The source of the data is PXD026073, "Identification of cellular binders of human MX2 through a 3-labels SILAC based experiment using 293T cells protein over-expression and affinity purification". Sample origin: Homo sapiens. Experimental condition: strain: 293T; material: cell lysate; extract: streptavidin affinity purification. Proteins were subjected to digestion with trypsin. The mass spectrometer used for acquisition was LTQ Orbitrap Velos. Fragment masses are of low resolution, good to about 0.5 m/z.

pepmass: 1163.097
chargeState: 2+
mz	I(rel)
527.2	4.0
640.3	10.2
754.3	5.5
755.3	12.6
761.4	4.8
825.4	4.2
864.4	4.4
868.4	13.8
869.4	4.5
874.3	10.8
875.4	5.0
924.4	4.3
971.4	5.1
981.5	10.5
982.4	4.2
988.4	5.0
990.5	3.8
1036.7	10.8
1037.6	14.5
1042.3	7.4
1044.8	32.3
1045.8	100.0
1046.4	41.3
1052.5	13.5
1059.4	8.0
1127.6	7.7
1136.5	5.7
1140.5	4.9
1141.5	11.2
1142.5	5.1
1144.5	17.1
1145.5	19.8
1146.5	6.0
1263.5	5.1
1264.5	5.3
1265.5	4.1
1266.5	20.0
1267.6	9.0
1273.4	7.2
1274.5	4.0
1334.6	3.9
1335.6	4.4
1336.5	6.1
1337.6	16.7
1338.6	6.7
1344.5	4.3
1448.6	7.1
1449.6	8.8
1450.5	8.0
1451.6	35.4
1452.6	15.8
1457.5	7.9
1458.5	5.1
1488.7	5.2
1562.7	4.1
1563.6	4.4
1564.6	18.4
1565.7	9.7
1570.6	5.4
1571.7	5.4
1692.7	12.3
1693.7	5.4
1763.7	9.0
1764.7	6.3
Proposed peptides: {"YAPTEAQLNAVDALIDSMSLAK(+4)": "99%"}
Matched intensity: 64%
Protein: X-ray repair cross-complementing protein 5 (XRCC5, P13010)
Neutral mass: 2324.179 Da
Order not fixed by the main ion series: Y1-A2, P3-E5, V11-D12, S17-K22
Interpreted peaks:
640.3,y6
755.3,y7
868.4,y8
981.5,y9
1052.5,y10
1266.5,y12
1337.6,y13
1451.6,y14
1564.6,y15
1692.7,y16
1763.7,y17
1045.8,y20 2+
761.4,b7
874.3,b8
988.4,b9
1059.4,b10
1273.4,b12
1344.5,b13
1457.5,b14
1570.6,b15
971.4,b9-NH3
1042.3,b10-NH3
1140.5,b11-H2O
1141.5,b11-NH3
869.4,y8 M+1
875.4,b8 M+1
982.4,y9 M+1
1142.5,b11-NH3 M+1
1267.6,y12 M+1
1274.5,b12 M+1
1338.6,y13 M+1
1452.6,y14 M+1
1458.5,b14 M+1
1565.7,y15 M+1
1571.7,b15 M+1
1693.7,y16 M+1
1764.7,y17 M+1